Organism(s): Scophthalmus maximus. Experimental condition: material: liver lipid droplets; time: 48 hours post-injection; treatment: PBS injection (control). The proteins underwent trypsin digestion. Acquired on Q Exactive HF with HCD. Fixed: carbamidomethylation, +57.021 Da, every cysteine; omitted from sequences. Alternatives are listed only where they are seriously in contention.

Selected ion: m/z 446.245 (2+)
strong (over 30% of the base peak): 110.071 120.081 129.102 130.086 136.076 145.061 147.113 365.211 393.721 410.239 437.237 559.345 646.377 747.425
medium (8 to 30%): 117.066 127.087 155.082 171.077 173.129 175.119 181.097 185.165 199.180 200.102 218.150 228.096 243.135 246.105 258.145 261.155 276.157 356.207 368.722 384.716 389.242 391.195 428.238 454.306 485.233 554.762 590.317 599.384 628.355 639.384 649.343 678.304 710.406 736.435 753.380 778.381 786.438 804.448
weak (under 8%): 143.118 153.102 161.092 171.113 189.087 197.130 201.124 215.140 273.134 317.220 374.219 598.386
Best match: SGTSGLLEK
Conf.: secure
PTMs: none
Molecular formula: C37H66N10O15
Calculated monoisotopic mass: 890.4709 Da
Cleavages seen: 7 of 8
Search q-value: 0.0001
Protein: Signal peptidase complex subunit 2 (F2P81_017733, A0A6A4SKY4)
Position in protein: 6-14
Organism: Scophthalmus maximus
Precursor neutral mass: 890.475 Da
What each peak is: y1 147.113; y2 276.157; y3 389.242; y5 559.345; y6 646.377; y7 747.425; y7^2+ 374.219; y8 804.448; b2 145.061; b3 246.105; y1-18 129.102; y1-17 130.086; y2-18 258.145; y7-18^2+ 365.211; y8-18 786.438; y8-18^2+ 393.721; b3-18 228.096; b6-18 485.233; a2 117.066; parent-18^2+ 437.237; GL-28 internal 143.118; TS-28 internal 161.092; TS-18 internal 171.077; GL internal 171.113; TS internal 189.087; LE-28 internal 215.140; LE internal 243.135